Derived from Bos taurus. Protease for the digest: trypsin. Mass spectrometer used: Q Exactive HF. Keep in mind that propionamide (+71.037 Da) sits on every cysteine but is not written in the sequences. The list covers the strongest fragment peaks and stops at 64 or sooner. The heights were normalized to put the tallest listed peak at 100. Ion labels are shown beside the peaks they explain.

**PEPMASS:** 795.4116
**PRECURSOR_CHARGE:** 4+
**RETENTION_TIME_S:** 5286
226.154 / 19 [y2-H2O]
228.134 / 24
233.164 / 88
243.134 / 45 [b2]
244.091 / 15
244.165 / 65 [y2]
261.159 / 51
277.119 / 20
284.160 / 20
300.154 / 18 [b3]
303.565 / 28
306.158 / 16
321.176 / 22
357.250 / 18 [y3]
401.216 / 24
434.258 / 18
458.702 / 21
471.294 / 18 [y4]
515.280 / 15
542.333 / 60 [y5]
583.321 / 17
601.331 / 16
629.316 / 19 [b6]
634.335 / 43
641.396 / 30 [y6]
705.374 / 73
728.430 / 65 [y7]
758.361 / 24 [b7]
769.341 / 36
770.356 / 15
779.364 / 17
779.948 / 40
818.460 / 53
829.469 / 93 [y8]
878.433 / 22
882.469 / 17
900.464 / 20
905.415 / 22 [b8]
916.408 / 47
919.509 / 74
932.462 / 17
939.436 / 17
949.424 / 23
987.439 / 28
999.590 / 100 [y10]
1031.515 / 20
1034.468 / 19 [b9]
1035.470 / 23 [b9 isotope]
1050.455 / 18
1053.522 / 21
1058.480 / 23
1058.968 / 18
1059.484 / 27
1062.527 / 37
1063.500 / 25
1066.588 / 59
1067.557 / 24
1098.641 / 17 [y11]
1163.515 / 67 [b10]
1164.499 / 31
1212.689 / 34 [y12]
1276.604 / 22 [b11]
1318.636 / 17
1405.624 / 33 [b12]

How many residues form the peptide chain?
Residue count: 29.

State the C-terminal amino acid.
Lysine, i.e. K.

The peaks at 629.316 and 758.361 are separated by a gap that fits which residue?
Gap of 129.045 observed, consistent with residue mass 129.043 for glutamate (E).

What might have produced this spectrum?
IEGLTDEFEELEFLSTINVGLTSVANLPK (99%)

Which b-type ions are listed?
b2, b3, b6, b7, b8, b9, b10, b11 and b12.

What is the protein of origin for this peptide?
Acidic leucine-rich nuclear phosphoprotein 32 family member A (ANP32A, P51122), residues 34 to 62.